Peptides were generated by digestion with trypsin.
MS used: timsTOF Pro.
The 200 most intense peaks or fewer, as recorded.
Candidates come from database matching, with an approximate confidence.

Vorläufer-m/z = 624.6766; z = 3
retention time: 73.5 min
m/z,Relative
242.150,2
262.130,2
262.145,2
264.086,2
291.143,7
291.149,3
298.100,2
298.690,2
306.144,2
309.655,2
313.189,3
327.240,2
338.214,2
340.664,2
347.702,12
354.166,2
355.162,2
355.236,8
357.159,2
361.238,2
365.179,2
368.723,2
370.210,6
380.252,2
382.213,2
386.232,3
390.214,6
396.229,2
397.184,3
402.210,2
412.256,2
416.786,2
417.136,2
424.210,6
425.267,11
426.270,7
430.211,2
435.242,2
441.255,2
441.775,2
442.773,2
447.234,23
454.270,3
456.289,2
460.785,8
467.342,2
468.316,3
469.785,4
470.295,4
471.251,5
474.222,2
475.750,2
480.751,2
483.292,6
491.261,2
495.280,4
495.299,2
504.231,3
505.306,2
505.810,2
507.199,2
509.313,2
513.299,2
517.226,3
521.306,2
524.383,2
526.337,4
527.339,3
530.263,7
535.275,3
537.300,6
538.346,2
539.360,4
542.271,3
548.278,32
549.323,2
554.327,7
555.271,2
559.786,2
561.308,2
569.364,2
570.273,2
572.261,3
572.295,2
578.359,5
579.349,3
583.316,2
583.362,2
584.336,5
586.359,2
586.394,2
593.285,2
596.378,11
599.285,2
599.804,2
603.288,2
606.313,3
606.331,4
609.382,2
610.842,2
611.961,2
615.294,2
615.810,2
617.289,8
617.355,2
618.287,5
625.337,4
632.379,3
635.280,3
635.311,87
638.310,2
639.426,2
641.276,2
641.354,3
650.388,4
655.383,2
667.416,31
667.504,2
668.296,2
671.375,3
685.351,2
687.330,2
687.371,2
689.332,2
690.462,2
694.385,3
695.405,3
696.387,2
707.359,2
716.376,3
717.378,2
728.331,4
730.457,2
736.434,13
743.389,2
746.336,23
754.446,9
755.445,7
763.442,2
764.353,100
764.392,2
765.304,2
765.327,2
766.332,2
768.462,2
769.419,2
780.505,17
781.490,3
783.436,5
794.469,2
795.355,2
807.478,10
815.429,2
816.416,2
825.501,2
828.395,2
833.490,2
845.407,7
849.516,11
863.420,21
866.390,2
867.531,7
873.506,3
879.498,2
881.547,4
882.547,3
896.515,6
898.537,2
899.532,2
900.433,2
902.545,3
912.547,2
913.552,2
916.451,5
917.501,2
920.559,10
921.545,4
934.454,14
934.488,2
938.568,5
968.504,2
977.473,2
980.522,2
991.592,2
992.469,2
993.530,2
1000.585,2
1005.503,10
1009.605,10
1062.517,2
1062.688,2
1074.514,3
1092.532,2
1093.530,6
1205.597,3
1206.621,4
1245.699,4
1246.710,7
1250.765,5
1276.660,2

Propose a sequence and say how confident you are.
LLQLQALSAAVESTGQSR - firm

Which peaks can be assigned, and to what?
y7+ (764.35), y6+ (635.31), y5+ (548.28), b6+ (667.42), y7-H2O+ (746.34), y4+ (447.23), y8+ (863.42), b7+ (780.51), y9+ (934.45), b5+ (596.38), b8-H2O+ (849.52), y10+ (1005.50), b9-H2O+ (920.56), b10+ (1009.61), b3+ (355.24), y6-H2O+ (617.29), int(LQAL) (426.27), b8+ (867.53), y8-H2O+ (845.41), y5-H2O+ (530.26), y3+ (390.21), int(LQLQ) (483.29), int(QLQ) (370.21), b9+ (938.57), b5-H2O+ (578.36), y9-H2O+ (916.45), y6-H2O+ isotope (618.29), b6-NH3+ (650.39), b9-NH3+ (921.55), b5-NH3+ (579.35), y12+ (1205.60), y11-H2O+ (1074.51), int(LQA) (313.19), b4+ (468.32), y11+ (1092.53), b10-H2O+ (991.59), int(LQ) (242.15), y13+ (1276.66), b3-NH3+ (338.21), y4-NH3+ (430.21), a3+ (327.24)